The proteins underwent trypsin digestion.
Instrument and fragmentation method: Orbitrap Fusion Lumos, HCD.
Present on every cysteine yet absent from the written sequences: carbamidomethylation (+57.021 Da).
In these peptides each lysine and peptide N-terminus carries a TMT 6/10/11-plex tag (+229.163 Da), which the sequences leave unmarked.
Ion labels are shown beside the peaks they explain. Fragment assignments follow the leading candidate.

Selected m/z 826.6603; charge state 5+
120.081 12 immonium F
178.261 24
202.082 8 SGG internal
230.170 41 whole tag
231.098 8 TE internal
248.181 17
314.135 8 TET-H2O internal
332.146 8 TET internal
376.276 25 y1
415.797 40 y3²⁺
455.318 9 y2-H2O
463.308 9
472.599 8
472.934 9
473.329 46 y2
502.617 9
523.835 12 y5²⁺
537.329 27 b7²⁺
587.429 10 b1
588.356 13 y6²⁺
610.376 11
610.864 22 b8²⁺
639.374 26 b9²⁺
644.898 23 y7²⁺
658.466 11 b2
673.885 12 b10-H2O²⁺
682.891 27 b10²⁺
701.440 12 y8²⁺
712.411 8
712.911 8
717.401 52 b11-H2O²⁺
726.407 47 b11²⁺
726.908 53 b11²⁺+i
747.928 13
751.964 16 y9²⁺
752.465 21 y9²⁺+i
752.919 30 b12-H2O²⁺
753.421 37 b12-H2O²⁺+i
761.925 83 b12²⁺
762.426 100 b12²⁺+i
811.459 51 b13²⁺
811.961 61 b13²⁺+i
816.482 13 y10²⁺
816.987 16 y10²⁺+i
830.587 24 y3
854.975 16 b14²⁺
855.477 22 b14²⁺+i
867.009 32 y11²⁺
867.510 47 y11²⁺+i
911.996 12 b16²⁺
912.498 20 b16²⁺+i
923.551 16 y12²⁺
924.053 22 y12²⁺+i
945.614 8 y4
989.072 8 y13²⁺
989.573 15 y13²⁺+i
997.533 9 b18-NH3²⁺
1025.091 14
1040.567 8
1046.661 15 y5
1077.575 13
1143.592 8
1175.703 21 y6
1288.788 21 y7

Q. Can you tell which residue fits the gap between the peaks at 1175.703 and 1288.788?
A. The observed gap, 113.085, agrees with the residue mass of leucine or isoleucine (L/I), 113.084.

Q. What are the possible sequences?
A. KAPGFGGFGSSAVSGGSTAAMITETIIETDKPK 99%

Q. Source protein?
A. Coatomer subunit delta (Arcn1, G3I5S7), residues 179 to 211; it is shared, with other genes numbering 2.